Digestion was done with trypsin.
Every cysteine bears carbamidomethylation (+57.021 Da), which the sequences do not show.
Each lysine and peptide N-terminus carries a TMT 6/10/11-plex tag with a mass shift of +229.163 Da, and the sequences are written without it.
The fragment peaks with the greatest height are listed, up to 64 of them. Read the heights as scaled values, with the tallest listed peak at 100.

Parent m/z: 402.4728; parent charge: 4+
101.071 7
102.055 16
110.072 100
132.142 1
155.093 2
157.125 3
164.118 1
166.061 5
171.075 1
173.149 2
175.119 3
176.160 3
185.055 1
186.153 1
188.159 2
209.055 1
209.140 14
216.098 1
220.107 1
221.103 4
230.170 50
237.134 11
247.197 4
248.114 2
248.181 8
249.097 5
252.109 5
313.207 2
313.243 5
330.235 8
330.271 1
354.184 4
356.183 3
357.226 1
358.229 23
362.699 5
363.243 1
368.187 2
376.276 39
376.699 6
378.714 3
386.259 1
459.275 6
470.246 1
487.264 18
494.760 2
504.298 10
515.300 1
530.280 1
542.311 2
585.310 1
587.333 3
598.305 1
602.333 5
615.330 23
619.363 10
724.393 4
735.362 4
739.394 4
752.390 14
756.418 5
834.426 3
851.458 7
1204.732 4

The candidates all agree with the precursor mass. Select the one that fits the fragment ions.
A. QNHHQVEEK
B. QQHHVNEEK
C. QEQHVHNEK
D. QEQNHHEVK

C, QEQHVHNEK.

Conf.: 0.99
Explained peaks:
- immonium H, 110.07
- tag ion, 230.17
- y1, 376.28
- b1, 358.23
- b3, 615.33
- immonium E, 102.06
- HV-CO internal, 209.14
- b4, 752.39
- HV internal, 237.13
- y3, 619.36
- a1, 330.24
- b5, 851.46
- immonium Q, 101.07
- a2, 459.28
- b4²⁺, 376.70
- HN internal, 252.11
- y4, 756.42
- y3-NH3, 602.33
- y4-NH3, 739.39
- a4, 724.39
- b4-NH3, 735.36
- a3, 587.33
- b5-NH3, 834.43
- y4²⁺, 378.71
- b7³⁺, 368.19
- b6²⁺, 494.76
- b2-NH3, 470.25
- b3-NH3, 598.31